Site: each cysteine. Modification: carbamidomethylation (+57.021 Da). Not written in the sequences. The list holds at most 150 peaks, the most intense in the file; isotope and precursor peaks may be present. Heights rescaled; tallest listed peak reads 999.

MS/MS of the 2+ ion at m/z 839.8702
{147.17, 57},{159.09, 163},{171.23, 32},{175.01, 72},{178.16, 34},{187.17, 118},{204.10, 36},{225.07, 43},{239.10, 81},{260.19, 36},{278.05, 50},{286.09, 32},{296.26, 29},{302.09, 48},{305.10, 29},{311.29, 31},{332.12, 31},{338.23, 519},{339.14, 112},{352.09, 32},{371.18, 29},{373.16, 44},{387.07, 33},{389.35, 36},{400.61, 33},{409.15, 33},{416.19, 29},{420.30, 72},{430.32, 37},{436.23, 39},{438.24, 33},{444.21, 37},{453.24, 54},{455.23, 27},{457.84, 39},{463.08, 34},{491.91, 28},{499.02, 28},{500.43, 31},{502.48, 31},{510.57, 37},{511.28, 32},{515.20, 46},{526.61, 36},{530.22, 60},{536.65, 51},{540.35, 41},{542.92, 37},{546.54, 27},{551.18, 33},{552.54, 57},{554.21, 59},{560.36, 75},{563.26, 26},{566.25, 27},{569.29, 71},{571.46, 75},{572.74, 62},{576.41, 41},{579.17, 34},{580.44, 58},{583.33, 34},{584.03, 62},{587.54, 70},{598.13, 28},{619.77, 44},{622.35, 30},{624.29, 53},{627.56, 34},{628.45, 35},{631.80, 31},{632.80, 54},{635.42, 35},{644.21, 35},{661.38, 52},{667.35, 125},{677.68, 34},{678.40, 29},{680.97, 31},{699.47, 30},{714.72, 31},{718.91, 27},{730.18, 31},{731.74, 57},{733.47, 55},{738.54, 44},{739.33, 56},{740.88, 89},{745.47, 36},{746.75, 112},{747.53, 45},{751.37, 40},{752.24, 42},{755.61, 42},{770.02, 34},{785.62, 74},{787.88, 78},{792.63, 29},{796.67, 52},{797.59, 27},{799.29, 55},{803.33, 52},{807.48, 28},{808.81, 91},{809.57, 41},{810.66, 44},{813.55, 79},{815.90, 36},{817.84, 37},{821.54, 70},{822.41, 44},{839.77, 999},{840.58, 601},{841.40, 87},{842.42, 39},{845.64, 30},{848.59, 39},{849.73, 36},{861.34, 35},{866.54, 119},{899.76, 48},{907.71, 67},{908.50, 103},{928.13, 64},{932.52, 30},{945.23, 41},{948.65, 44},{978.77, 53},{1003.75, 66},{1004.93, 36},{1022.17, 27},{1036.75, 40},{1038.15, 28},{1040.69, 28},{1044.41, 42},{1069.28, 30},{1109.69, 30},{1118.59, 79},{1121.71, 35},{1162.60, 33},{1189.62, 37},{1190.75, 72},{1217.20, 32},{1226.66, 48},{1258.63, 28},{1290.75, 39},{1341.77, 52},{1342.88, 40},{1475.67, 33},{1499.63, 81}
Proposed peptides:
1. SVSDTADHDAQVDYR	99%
Modified residues: none | Formula: C68H103N21O29 | Explained intensity: 20% | Bonds covered: 12 of 14 | From protein: adenosylhomocysteine nucleosidase (DR_1451, Q9RUD6) | Position in protein: 196-210 | Species: Deinococcus radiodurans
Matched peaks: 175.01 y1, 338.23 y2, 453.24 y3, 552.54 y4, 751.37 y6, 866.54 y7, 1003.75 y8, 1118.59 y9, 1189.62 y10, 1290.75 y11, 796.67 y14++, 187.17 b2, 389.35 b4, 813.55 b8, 1226.66 b12, 1341.77 b13, 436.23 y3-NH3, 733.47 y6-H2O, 1475.67 y13-NH3, 371.18 b4-H2O, 159.09 a2, 1004.93 y8 isotope, 1342.88 b13 isotope

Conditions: Cleavage enzyme: trypsin. Fragmentation method: HCD. Expect fragment mass errors of up to 0.5 m/z.